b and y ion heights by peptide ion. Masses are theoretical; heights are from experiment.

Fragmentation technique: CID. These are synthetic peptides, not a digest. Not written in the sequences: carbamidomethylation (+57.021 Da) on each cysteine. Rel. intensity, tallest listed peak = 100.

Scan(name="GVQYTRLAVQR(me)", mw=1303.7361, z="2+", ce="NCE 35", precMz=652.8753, ms2={189.135: (13, "y1"), 285.156: (13, "b3"), 300.695: (2, "y5^2"), 317.193: (12, "y2"), 353.188: (3, "b6^2"), 378.746: (5, "y6^2"), 416.262: (19, "y3"), 429.269: (4, "y7^2"), 445.248: (5, "b8^2"), 448.219: (4, "b4"), 487.299: (33, "y4"), 494.782: (4, "b9^2"), 510.801: (10, "y8^2"), 549.267: (10, "b5"), 558.812: (6, "b10^2"), 574.830: (12, "y9^2"), 600.383: (52, "y5"), 624.365: (33, "y10^2"), 705.368: (16, "b6"), 756.484: (3, "y6"), 818.452: (10, "b7"), 857.532: (3, "y7"), 889.489: (23, "b8"), 988.557: (46, "b9"), 1020.595: (3, "y8"), 1116.616: (100, "b10")})

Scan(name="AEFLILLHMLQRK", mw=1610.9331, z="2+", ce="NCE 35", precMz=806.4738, ms2={303.214: (23, "y2"), 348.155: (29, "b3"), 431.272: (17, "y3"), 461.239: (51, "b4"), 463.274: (3, "y7^2"), 469.279: (6, "b8^2"), 519.816: (14, "y8^2"), 544.357: (40, "y4"), 574.324: (46, "b5"), 576.358: (20, "y9^2"), 591.341: (9, "b10^2"), 632.900: (14, "y10^2"), 655.370: (9, "b11^2"), 675.397: (74, "y5"), 687.408: (60, "b6"), 706.434: (57, "y11^2"), 733.421: (86, "b12^2"), 770.955: (57, "y12^2"), 800.492: (6, "b7"), 812.456: (43, "y6"), 925.540: (91, "y7"), 937.551: (40, "b8"), 1038.624: (100, "y8"), 1068.591: (31, "b9"), 1151.708: (29, "y9"), 1181.675: (17, "b10"), 1264.792: (9, "y10"), 1309.734: (14, "b11"), 1465.835: (6, "b12")})

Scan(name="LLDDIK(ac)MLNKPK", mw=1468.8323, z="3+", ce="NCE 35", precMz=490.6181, ms2={227.175: (5, "b2"), 507.312: (2, "y8^2"), 564.826: (3, "y9^2"), 622.339: (100, "y10^2"), 678.881: (19, "y11^2")})

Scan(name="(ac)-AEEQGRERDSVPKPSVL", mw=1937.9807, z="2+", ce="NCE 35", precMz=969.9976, ms2={318.202: (1, "y3"), 372.140: (2, "b3"), 415.255: (41, "y4"), 471.269: (2, "y9^2"), 500.199: (2, "b4"), 543.350: (5, "y5"), 557.220: (20, "b5"), 600.766: (5, "b10^2"), 613.841: (2, "y11^2"), 640.403: (65, "y6"), 650.300: (4, "b11^2"), 691.891: (3, "y12^2"), 698.826: (4, "b12^2"), 713.321: (21, "b6"), 720.402: (8, "y13^2"), 739.471: (10, "y7"), 762.874: (67, "b13^2"), 784.431: (49, "y14^2"), 811.400: (4, "b14^2"), 826.503: (57, "y8"), 842.364: (34, "b7"), 848.952: (63, "y15^2"), 854.916: (4, "b15^2"), 904.450: (53, "b16^2"), 913.474: (100, "y16^2"), 941.530: (14, "y9"), 998.465: (17, "b8"), 1097.631: (38, "y10"), 1113.492: (78, "b9"), 1200.524: (4, "b10"), 1226.674: (9, "y11"), 1299.592: (16, "b11"), 1396.645: (4, "b12"), 1524.740: (1, "b13")})